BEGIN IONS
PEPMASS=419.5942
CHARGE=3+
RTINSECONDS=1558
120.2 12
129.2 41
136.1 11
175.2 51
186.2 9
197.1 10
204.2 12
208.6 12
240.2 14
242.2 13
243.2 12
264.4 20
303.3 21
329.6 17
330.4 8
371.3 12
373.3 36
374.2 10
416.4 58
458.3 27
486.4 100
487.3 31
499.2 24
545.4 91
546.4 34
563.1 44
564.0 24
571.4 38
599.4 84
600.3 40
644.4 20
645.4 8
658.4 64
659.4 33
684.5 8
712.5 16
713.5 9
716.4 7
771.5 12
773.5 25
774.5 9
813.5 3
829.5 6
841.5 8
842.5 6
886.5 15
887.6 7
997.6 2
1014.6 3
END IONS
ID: LKNELLEIKR isolated at M+1 (highly likely, 90%)
Formula: C56H102N16O16 | Calculated mass: 1254.7660 Da | Measured neutral mass: 1255.761 Da (M+1 peak)
Interpreted peaks: 545.4 (y4) | 658.4 (y5) | 416.4 (y3) | 175.2 (y1) | 546.4 (y4 M+1) | 659.4 (y5 M+1) | 303.3 (y2) | 329.6 (y5++) | 242.2 (b2) | 771.5 (y6) | 1014.6 (y8) | 997.6 (y8-NH3)

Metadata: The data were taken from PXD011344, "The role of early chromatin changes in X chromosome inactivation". The sample was sourced from Mus musculus. Recorded for this sample: strain: TX1072 female embryonic stem cell line or derived clone; material: embryonic stem cell nuclear extract; extract: anti-FLAG immunoprecipitation, on-bead digest. Cleaved with trypsin. Recorded with HCD fragmentation (instrument: Orbitrap Fusion). Fragments were measured at unit resolution, so match them within 0.5 m/z.